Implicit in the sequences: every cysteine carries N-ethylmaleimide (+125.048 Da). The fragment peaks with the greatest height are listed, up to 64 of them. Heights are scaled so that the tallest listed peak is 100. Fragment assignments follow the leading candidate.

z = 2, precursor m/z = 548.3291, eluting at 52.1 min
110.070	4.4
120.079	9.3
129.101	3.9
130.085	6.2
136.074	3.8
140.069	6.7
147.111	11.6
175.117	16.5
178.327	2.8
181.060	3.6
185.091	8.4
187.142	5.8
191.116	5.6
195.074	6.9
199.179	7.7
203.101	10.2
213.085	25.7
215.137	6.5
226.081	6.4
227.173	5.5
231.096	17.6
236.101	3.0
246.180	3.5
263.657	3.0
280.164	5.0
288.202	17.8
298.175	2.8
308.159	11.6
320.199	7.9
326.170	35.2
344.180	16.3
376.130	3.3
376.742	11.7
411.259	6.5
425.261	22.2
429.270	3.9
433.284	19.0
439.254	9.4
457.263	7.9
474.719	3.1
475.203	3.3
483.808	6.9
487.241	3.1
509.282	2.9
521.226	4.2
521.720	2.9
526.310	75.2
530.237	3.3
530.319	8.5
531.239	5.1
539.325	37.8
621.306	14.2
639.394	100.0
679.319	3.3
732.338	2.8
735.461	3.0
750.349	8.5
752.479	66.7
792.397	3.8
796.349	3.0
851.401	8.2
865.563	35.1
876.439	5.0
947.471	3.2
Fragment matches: 110.070 -> immonium H; 175.117 -> y1; 187.142 -> internal TL-CO; 199.179 -> internal LL-CO; 203.101 -> a2; 213.085 -> b2-H2O; 215.137 -> internal TL; 227.173 -> internal LL; 231.096 -> b2; 263.657 -> y4(2+); 288.202 -> y2; 320.199 -> y5(2+); 326.170 -> b3-H2O; 344.180 -> b3; 376.742 -> y6(2+); 425.261 -> y3; 429.270 -> a4; 433.284 -> y7(2+); 439.254 -> b4-H2O; 457.263 -> b4; 483.808 -> y8(2+); 509.282 -> y4-NH3; 526.310 -> y4; 539.325 -> parent-H2O(2+); 639.394 -> y5; 735.461 -> y6-NH3; 752.479 -> y6; 865.563 -> y7
Best candidate: ETLLLTHLR
Posterior probability: 99%
Modified residues: none; Elemental formula: C49H86N14O14; Monoisotopic mass: 1094.6448 Da; Cleavages seen: 8 of 8; Neutral mass: 1094.644 Da; Order taken from the database: none

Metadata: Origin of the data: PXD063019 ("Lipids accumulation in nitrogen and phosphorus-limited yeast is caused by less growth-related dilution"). Species in the dataset: Yarrowia lipolytica and Rhodotorula toruloides. Experimental condition: strain: IFO0880; material: cells; method: label-free data-dependent acquisition, Orbitrap Fusion Lumos. Cleavage enzyme: trypsin. Fragmentation | HCD.